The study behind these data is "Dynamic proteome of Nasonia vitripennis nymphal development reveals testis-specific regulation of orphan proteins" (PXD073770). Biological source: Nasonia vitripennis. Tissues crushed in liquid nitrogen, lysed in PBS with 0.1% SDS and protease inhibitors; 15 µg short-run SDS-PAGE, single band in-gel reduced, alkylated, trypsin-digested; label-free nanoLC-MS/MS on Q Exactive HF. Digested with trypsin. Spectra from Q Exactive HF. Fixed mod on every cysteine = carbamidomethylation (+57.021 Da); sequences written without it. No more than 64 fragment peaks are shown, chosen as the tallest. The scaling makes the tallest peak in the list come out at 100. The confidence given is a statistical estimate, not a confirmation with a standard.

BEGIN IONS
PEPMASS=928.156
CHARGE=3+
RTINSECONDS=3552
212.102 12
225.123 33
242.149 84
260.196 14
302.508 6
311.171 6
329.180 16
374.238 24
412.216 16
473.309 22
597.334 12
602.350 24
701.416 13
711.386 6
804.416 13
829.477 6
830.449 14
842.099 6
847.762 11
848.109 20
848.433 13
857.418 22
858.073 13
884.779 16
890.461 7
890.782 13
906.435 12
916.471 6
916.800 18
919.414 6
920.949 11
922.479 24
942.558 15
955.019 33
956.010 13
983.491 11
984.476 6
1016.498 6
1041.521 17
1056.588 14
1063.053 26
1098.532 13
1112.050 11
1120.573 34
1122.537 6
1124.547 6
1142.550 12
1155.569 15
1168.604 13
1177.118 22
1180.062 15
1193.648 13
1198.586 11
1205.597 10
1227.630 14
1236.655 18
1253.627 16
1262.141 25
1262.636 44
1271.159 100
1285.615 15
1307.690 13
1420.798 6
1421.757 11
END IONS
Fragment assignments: y22++ = 1271.159; b2 = 242.149; y22-NH3++ = 1262.636; y19++ = 1120.573; b2-NH3 = 225.123; y16++ = 955.019; y18++ = 1063.053; b22++ = 1262.141; y3 = 374.238; y5 = 602.350; prec-NH3+++ = 922.479; y4 = 473.309; y20++ = 1177.118; b18++ = 1041.521; b4-H2O = 412.216; b22-NH3++ = 1253.627; b3 = 329.180; y8 = 942.558; b20++ = 1155.569; y21++ = 1227.630; y2 = 260.196; y9 = 1056.588; y11 = 1307.690; y10 = 1193.648; y6 = 701.416; y20-NH3++ = 1168.604; y10++ = 597.334; y19-NH3++ = 1112.050; b16++ = 920.949; y23+++ = 890.461; b3-H2O = 311.171; y12 = 1420.798; y7 = 829.477; b10 = 1124.547
Match: LQSTLDTDHLTHLNHNLQVEVNLK
Posterior probability: 99%
Molecular formula: C120H196N36O40
Share of listed intensity explained: 68%
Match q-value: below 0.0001
Species: Nasonia vitripennis
Precursor neutral mass: 2781.446 Da